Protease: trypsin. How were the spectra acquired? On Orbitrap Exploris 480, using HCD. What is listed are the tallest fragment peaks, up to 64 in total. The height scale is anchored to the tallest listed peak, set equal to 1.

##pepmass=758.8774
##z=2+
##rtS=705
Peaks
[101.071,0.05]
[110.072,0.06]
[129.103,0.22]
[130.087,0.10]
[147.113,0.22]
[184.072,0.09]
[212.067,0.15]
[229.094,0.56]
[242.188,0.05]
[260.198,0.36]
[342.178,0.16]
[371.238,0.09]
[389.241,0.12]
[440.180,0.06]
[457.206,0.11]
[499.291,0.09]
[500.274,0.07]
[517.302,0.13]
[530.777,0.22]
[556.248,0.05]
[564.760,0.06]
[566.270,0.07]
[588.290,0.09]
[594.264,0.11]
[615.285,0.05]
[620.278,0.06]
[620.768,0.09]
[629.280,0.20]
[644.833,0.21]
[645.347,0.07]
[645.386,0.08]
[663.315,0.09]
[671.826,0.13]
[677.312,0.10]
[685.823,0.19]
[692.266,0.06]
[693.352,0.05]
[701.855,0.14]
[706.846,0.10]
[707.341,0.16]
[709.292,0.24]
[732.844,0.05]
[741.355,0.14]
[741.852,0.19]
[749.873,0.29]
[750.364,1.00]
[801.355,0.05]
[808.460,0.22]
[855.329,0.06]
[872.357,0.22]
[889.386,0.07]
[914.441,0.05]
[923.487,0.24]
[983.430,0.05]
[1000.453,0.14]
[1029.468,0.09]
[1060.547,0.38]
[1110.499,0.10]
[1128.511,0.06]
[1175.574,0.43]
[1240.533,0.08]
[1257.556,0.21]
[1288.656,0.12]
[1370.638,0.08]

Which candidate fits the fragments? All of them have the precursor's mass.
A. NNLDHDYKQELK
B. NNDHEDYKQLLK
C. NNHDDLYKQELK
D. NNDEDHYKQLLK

NNLDHDYKQELK, labeled A. How many b and y ions match? 26 for A, 10 for B, 19 for C and 10 for D.

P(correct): 0.99
Matched peaks: 101.07 = imm. Q; 110.07 = imm. H; 129.10 = y1-H2O; 130.09 = y1-NH3; 147.11 = y1; 212.07 = b2-NH3; 229.09 = b2; 242.19 = y2-H2O; 260.20 = y2; 342.18 = b3; 389.24 = y3; 440.18 = b4-NH3; 457.21 = b4; 499.29 = y4-H2O; 500.27 = y4-NH3; 517.30 = y4; 530.78 = y8 2+; 556.25 = b9-NH3 2+; 564.76 = b9 2+; 566.27 = a5; 588.29 = y9 2+; 594.26 = b5; 620.28 = b10-H2O 2+; 620.77 = b10-NH3 2+; 629.28 = b10 2+; 644.83 = y10 2+; 677.31 = b11-NH3 2+; 685.82 = b11 2+; 692.27 = b6-NH3; 701.86 = y11 2+; 709.29 = b6; 749.87 = parent-H2O 2+; 750.36 = parent-NH3 2+; 808.46 = y6; 855.33 = b7-NH3; 872.36 = b7; 923.49 = y7; 983.43 = b8-NH3; 1000.45 = b8; 1060.55 = y8; 1110.50 = b9-H2O; 1128.51 = b9; 1175.57 = y9; 1240.53 = b10-NH3; 1257.56 = b10; 1288.66 = y10; 1370.64 = b11